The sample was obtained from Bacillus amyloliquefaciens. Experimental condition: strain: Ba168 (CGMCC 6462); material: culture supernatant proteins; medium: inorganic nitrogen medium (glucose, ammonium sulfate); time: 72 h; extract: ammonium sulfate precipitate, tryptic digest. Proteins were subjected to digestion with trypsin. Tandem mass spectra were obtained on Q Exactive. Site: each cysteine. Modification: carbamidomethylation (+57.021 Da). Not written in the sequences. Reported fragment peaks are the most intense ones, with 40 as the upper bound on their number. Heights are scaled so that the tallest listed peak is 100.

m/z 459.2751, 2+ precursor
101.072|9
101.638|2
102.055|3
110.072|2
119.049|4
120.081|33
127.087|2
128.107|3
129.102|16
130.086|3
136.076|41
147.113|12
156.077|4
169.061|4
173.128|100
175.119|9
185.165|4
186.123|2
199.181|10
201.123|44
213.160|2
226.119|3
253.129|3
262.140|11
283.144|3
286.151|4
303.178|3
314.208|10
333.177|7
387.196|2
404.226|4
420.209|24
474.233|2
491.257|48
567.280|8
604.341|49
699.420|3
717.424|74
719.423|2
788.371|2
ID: TVILSTGAR
How sure: very high
Lower-ranked matches: none found
Mods: none; Formula: C39H72N12O13; Theoretical neutral mass: 916.5342 Da; Precursor mass error: +1.6 ppm; Intensity explained: 63%; Cleavages seen: 6 of 8; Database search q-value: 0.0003
Peaks accounted for:
a2: 173.128
y1: 175.119
VI-CO internal: 185.165
b2: 201.123
VI internal: 213.160
y3-NH3: 286.151
y3: 303.178
b3: 314.208
y4-NH3: 387.196
y4: 404.226
y5-NH3: 474.233
y5: 491.257
y6: 604.341
y7-H2O: 699.420
y7: 717.424